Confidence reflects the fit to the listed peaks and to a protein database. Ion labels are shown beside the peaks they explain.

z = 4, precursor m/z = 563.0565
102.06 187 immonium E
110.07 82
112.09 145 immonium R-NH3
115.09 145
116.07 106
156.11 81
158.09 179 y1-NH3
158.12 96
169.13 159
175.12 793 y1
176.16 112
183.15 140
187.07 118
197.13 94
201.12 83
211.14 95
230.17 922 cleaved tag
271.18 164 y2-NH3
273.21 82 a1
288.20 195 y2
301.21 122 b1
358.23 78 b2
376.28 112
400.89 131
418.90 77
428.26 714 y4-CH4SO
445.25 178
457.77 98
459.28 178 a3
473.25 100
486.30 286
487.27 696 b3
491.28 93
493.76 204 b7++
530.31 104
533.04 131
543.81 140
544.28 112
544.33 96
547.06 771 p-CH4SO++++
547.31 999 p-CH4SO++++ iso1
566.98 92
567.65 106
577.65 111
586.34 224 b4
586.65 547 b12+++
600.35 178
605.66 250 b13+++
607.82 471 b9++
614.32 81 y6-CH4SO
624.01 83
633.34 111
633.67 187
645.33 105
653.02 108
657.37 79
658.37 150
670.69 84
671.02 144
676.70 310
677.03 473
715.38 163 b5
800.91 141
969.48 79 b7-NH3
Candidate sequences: {"(tmt)-AGEVERDLDK(tmt)ADGM(ox)IR": "99%"}
Chemical formula: C88[13C]8H163N25[15N]2O32S | Theoretical neutral mass: 2248.1887 Da | Mass error: +3.6 ppm | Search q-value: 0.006 | Source protein: Plectin (Plec, Q9QXS1) | Protein positions: 583-598 | Species: Mus musculus | Measured neutral mass: 2248.197 Da | Residues the ladder does not order: R6-D7, L8-D9, K10-D12

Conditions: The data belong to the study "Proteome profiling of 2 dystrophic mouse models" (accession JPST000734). The sample was sourced from Mus musculus. Recorded for this sample: strain: C57BL/6 background; material: tibialis anterior muscle; health: mixed: healthy and Duchenne muscular dystrophy models; time: 80 weeks of age; multiplexed genotypes: wild type, mdx, mdx52 (3 mice each); fraction: IEF fraction 44. The protease here was trypsin. Precursors were fragmented using HCD; instrument: Q Exactive.